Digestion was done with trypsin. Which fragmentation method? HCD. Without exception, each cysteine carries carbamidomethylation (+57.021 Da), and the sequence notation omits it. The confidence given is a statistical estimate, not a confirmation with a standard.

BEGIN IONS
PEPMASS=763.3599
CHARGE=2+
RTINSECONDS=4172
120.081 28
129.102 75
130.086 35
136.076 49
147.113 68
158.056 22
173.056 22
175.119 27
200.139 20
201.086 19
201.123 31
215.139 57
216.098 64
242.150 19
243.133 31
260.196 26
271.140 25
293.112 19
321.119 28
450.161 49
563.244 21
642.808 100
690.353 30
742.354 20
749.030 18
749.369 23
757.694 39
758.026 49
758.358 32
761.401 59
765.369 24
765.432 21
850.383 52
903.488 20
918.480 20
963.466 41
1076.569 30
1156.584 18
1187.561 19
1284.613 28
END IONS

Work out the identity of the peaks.
129.102 = y(1)-H2O; 130.086 = y(1)-NH3; 136.076 = Y immonium; 147.113 = y(1); 158.056 = b(1); 321.119 = b(2); 450.161 = b(3); 563.244 = b(4); 690.353 = y(6); 850.383 = y(7); 963.466 = y(8)

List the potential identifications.
(carb)-NYELLCGDNTRK (0.90)

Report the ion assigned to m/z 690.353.
m/z: 690.353 | Ion: y(6) | Description: the last 6 residues (GDNTRK), charge 1+